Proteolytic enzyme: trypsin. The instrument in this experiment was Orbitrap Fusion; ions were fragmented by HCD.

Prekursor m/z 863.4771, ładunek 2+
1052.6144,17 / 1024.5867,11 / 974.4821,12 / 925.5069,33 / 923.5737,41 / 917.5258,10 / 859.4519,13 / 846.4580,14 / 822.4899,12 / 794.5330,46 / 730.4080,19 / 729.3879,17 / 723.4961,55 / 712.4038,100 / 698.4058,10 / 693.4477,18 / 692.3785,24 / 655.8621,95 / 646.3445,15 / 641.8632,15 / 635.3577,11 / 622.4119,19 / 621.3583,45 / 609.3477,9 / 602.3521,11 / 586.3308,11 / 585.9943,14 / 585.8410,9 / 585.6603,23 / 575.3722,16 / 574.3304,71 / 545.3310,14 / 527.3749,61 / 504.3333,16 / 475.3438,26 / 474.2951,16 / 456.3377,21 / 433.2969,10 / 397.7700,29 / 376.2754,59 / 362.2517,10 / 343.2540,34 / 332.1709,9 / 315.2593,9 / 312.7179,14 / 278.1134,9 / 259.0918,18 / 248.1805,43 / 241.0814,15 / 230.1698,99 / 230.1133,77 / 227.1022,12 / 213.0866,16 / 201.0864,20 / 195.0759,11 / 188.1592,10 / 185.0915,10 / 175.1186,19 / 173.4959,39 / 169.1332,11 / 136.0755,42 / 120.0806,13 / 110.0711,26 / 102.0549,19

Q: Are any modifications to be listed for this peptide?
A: Yes. On the peptide: a TMT 6/10/11-plex tag on the N-terminus.

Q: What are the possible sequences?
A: (tmt)-LIAPVAEEETTIPN (confidence 99%)

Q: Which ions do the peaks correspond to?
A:
102.0549 Imm-E
213.0866 y2-NH3
230.1133 y2
230.1698 intact tag
315.2593 a1
343.2540 b1
456.3377 b2
527.3749 b3
723.4961 b5
794.5330 b6
923.5737 b7
1052.6144 b8

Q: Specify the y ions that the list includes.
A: y2.

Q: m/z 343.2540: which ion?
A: The annotation at m/z 343.2540 is b1, which stands for the first residue (L), charge 1+.

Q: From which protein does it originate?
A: L-lactate dehydrogenase B chain (LDHB, P00336), residues 8 to 21; the same sequence is also encoded elsewhere (other genes: 5).